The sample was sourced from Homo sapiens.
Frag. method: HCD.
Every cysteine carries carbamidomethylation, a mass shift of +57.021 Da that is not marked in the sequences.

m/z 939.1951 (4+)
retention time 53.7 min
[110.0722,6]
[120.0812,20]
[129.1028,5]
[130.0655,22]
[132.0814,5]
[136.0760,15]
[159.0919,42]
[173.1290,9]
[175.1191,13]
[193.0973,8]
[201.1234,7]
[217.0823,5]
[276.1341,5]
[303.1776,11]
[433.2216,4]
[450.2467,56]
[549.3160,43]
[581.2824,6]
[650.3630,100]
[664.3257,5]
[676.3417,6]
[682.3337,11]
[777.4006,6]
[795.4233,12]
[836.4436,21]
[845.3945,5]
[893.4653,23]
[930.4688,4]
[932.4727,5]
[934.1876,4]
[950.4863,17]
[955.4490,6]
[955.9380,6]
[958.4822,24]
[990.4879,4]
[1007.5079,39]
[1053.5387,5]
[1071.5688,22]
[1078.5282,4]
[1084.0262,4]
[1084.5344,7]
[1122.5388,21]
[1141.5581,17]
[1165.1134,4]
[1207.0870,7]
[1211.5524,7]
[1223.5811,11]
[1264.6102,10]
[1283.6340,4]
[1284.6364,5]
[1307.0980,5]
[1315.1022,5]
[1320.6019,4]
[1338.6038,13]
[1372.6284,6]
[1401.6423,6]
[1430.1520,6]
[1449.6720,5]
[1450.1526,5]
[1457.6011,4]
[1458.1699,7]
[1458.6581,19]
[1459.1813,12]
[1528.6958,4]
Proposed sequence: SGWHTIYLPDCRPLTVLCDMDTDGGGWTVFQR - probable
PTMs: only the fixed ones
Molecular formula: C165H245N45O50S3
Bonds covered: 15 of 31
Neutral mass: 3752.751 Da
Peak identities:
[110.0722,6] (H immonium)
[120.0812,20] (F immonium)
[129.1028,5] (?)
[130.0655,22] (?)
[132.0814,5] (?)
[136.0760,15] (Y immonium)
[159.0919,42] (W immonium)
[173.1290,9] (internal TV-CO)
[175.1191,13] (y1)
[193.0973,8] (?)
[201.1234,7] (internal TV)
[217.0823,5] (internal DT)
[276.1341,5] (internal FQ)
[303.1776,11] (y2)
[433.2216,4] (y3-NH3)
[450.2467,56] (y3)
[549.3160,43] (y4)
[581.2824,6] (?)
[650.3630,100] (y5)
[664.3257,5] (b6-H2O)
[676.3417,6] (?)
[682.3337,11] (b6)
[777.4006,6] (?)
[795.4233,12] (?)
[836.4436,21] (y6)
[845.3945,5] (b7)
[893.4653,23] (y7)
[930.4688,4] (?)
[932.4727,5] (y8-H2O)
[934.1876,4] (?)
[950.4863,17] (y8)
[955.4490,6] (?)
[955.9380,6] (?)
[958.4822,24] (b8)
[990.4879,4] (y9-NH3)
[1007.5079,39] (y9)
[1053.5387,5] (?)
[1071.5688,22] (?)
[1078.5282,4] (?)
[1084.0262,4] (?)
[1084.5344,7] (?)
[1122.5388,21] (y10)
[1141.5581,17] (?)
[1165.1134,4] (?)
[1207.0870,7] (?)
[1211.5524,7] (?)
[1223.5811,11] (y11)
[1264.6102,10] (?)
[1283.6340,4] (?)
[1284.6364,5] (?)
[1307.0980,5] (?)
[1315.1022,5] (?)
[1320.6019,4] (y12-H2O)
[1338.6038,13] (y12)
[1372.6284,6] (?)
[1401.6423,6] (?)
[1430.1520,6] (?)
[1449.6720,5] (?)
[1450.1526,5] (?)
[1457.6011,4] (?)
[1458.1699,7] (?)
[1458.6581,19] (?)
[1459.1813,12] (?)
[1528.6958,4] (?)